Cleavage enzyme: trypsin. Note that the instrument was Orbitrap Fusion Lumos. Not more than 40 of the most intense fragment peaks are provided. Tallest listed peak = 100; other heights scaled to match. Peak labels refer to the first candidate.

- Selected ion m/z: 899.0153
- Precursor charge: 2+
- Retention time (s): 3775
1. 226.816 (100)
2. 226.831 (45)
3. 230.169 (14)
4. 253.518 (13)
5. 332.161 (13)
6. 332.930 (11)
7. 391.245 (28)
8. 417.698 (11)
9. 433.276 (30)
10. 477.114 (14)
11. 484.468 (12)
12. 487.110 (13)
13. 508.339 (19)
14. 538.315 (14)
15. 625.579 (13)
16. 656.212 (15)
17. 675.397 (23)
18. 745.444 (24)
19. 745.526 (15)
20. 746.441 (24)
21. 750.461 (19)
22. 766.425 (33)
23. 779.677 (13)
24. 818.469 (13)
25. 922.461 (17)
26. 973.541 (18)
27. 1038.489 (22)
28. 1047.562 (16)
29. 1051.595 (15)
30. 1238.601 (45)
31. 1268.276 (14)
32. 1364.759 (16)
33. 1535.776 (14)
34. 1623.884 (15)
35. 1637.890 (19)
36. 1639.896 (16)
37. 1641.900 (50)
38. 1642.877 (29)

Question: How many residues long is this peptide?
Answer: Peptide length = 11 residues.

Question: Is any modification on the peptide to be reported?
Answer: Affirmative: a TMTpro tag on the N-terminus, deamidation on Q7 and a TMTpro tag on K11.

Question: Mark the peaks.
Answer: {"508.339": "y2 +GK[TMTpro]", "750.461": "y4 +LE", "1051.595": "y7 +ATQ[Deamidated]", "1364.759": "y10 +LEA", "433.276": "b1 +[TMTpro]-Q", "675.397": "b3 +LE", "746.441": "b4 +A", "1047.562": "b7 +ATQ[Deamidated]"}

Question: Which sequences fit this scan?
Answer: [TMTpro]-QLEAATQ[Deamidated]LEGK[TMTpro]
ID confidence: probable

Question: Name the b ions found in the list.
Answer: b1, b3, b4 and b7.

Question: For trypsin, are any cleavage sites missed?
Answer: The peptide contains none.

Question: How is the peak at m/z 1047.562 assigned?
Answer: m/z 1047.562 = b7; the first 7 residues (QLEAATQ), charge 1+.

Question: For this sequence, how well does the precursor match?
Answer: The computed m/z is 899.0161; the error is therefore -0.9 ppm.